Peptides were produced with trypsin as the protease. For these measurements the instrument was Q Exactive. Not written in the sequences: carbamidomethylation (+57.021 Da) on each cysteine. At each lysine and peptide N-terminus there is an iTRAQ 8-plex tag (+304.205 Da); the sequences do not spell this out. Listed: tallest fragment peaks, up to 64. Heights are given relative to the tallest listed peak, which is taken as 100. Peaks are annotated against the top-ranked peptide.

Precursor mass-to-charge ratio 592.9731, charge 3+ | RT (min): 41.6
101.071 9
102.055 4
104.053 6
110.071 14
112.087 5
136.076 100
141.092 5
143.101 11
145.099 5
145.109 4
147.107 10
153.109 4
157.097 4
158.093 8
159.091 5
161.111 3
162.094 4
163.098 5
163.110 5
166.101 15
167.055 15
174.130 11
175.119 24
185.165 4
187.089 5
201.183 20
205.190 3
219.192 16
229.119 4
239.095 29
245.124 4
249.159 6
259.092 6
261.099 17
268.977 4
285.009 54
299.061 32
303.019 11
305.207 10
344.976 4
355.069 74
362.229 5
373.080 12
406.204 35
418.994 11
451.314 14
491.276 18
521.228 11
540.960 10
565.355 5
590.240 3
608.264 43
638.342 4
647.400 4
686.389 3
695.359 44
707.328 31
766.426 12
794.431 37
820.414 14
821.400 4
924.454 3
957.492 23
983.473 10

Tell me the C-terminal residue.
The residue is arginine (R).

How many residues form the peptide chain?
Length: 14 residues.

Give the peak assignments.
102.055 is imm E; 112.087 is imm R-NH3; 136.076 is imm Y; 157.097 is internal GV; 158.093 is y1-NH3; 175.119 is y1; 245.124 is y2-NH3; 362.229 is b1; 406.204 is y4; 491.276 is b2; 521.228 is y5; 608.264 is y6; 638.342 is b3; 695.359 is b4; 707.328 is y7; 794.431 is b5; 820.414 is y8; 957.492 is b6; 983.473 is y9

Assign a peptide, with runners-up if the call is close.
GEFGVYLVSDGSSR
Certainty: 0.99

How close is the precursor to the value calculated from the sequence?
Compared with the calculated m/z (592.9738), the error amounts to -1.2 ppm.

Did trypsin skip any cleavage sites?
Missed sites: 0.

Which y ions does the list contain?
y1, y4, y5, y6, y7, y8 and y9.

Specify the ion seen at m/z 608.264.
m/z 608.264 is identified as y6, representing the last 6 residues (SDGSSR), charge 1+.